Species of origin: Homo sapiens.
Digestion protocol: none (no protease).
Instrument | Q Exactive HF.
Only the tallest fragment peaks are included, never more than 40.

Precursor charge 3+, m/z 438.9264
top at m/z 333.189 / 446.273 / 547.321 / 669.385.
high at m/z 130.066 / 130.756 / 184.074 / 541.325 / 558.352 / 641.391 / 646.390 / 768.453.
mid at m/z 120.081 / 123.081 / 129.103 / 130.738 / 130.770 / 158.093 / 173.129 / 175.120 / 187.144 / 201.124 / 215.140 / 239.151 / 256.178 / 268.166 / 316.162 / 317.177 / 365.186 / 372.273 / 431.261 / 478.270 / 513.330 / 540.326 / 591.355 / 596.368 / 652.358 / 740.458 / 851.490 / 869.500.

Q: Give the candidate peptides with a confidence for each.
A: VRVWQVTIGTR
Probability correct: 0.99

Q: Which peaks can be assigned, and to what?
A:
158.093 → y1-NH3
173.129 → internal-VT-CO
175.120 → y1
187.144 → internal-TI-CO
201.124 → internal-VT
215.140 → internal-TI
239.151 → b2-NH3
256.178 → b2
316.162 → y3-NH3
333.189 → y3
446.273 → y4
513.330 → a4
541.325 → b4
547.321 → y5
641.391 → a5
646.390 → y6
652.358 → b5-NH3
669.385 → b5
740.458 → a6
768.453 → b6
851.490 → b7-H2O
869.500 → b7

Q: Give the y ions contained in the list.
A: y1, y3, y4, y5 and y6.

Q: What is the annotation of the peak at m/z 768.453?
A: m/z 768.453, ion b6, the first 6 residues (VRVWQV), charge 1+.